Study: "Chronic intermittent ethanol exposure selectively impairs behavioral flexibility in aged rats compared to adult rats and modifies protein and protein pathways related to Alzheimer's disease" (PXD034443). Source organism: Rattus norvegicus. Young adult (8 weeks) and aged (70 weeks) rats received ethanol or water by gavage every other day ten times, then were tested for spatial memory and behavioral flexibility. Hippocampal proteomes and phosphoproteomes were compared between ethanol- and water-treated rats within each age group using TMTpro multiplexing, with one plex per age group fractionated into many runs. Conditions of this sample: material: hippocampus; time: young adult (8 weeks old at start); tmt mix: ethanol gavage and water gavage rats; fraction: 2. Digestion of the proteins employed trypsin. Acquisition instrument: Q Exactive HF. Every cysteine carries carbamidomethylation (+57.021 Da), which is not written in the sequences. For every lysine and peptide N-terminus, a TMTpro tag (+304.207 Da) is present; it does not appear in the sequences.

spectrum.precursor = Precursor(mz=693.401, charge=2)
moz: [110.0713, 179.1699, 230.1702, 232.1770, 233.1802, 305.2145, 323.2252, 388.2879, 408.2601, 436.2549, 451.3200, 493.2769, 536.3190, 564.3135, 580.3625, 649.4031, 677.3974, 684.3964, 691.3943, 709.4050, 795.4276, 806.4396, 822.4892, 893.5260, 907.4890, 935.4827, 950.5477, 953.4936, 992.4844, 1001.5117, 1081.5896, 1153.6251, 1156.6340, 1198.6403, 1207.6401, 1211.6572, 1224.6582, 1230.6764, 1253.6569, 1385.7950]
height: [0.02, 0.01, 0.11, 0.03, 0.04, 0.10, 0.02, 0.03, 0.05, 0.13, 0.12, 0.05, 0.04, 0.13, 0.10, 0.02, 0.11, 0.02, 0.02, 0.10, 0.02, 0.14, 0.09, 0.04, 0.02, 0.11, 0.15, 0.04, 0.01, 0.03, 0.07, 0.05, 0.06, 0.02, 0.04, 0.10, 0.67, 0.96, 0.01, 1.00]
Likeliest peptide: MGALEEK
Reliability: high, 99%
Elemental formula: C48[13C]14H106N10[15N]4O18S; Monoisotopic mass: 1384.7881 Da; Measured neutral mass: 1384.787 Da
Annotation: {"y1+": 451.32, "y2+": 580.36, "y3+": 709.41, "y4+": 822.49, "y5+": 893.53, "y6+": 950.55, "b1+": 436.25, "b2+": 493.28, "b3+": 564.31, "b4+": 677.40, "b5+": 806.44, "b6+": 935.48, "y3-H2O+": 691.39, "a1+": 408.26, "a3+": 536.32, "a4+": 649.40, "a6+": 907.49, "parent-H2O++": 684.40, "parent+": 1385.80, "intact tag": 305.21}